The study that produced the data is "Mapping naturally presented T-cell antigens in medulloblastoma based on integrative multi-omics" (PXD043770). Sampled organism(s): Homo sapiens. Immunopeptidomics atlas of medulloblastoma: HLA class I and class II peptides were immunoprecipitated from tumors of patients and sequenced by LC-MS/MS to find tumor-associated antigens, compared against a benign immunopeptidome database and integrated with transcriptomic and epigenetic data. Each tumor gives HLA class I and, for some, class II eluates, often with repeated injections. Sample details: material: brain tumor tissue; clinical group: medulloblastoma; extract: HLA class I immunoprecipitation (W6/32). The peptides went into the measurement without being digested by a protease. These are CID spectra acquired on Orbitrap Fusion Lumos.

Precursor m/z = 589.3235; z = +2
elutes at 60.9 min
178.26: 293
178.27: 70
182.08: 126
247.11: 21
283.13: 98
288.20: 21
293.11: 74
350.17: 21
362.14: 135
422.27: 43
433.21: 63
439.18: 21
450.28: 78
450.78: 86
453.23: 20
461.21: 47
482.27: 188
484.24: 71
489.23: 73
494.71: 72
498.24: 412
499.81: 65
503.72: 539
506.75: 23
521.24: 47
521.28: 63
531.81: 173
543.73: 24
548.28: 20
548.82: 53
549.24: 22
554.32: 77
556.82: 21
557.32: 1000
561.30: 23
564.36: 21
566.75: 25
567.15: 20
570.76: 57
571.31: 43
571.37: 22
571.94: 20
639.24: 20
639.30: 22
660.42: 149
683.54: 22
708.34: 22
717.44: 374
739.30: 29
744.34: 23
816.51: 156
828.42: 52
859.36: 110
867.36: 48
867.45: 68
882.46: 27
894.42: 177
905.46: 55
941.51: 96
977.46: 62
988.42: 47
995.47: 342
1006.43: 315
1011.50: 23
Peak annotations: 288.20 [y2 +LR], 660.42 [y5 +PFK], 717.44 [y6 +G], 816.51 [y7 +V], 482.27 [y8^2 +M[+15.9949]], 531.81 [y9^2 +V], 362.14 [b3 +DVM[+15.9949]], 461.21 [b4 +V], 450.28 [y8-CH4SO^2], 499.81 [y9-CH4SO^2], 744.34 [b7-H2O], 557.32 [precursor-CH4SO^2], 450.78 [y8-CH4SO^2+i]
Possible peptides:
1. DVM[+15.9949]VGPFKLR (0.99)
PTMs: oxidation on M3 | Monoisotopic mass: 1176.6325 Da | Backbone bonds with an ion: 6 of 9 | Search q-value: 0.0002 | Protein match: PALM2-AKAP2 fusion protein (PALM2AKAP2, Q9Y2D5)
Probably mixed in: AVFDKM[+15.9949]WTY, 2+, precursor 588.77. Ions: 182.08 [y1], 283.13 [y2], 433.21 [b4], 561.30 [b5], 708.34 [b6], 859.36 [y6], 894.42 [b7], 995.47 [b8], 1006.43 [y7]